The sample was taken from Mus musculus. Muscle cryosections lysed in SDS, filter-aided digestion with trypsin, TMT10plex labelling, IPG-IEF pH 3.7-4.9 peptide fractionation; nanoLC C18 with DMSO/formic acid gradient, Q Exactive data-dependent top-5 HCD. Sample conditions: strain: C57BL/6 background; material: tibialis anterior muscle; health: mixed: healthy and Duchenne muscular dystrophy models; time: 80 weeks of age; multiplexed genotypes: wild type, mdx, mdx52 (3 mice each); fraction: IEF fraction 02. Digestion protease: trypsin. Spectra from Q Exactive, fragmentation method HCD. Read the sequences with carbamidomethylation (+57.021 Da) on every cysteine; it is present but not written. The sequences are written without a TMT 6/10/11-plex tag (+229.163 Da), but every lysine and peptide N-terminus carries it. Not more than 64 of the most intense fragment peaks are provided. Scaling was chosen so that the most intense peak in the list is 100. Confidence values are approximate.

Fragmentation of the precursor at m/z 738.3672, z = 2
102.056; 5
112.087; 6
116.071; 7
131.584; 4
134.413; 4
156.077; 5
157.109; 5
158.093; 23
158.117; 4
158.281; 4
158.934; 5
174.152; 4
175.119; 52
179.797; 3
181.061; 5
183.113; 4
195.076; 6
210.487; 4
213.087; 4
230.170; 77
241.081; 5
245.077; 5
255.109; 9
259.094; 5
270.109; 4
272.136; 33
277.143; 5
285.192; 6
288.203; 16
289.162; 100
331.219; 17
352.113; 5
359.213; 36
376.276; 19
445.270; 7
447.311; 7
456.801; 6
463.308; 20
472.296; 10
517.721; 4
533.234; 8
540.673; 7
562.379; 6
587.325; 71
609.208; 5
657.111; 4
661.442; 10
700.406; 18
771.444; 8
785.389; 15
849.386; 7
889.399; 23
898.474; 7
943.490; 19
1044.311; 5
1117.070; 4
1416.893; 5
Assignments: imm. E 102.056, imm. R-NH3 112.087, y1-H2O 157.109, y1-NH3 158.093, y1 175.119, cleaved tag 230.170, internal-DE 245.077, y2-NH3 272.136, y2 289.162, a1 331.219, b1 359.213, b2 472.296, y4 533.234, b3 587.325, b4 700.406, b5 771.444, y8 889.399, b7 943.490
Possible identities:
1) ELDIAGDEDNR (confident)
Molecular formula: C57[13C]4H99N16[15N]O25; Precursor mass error: +6.5 ppm; Intensity explained: 67%; Species: Mus musculus; Precursor neutral mass: 1474.720 Da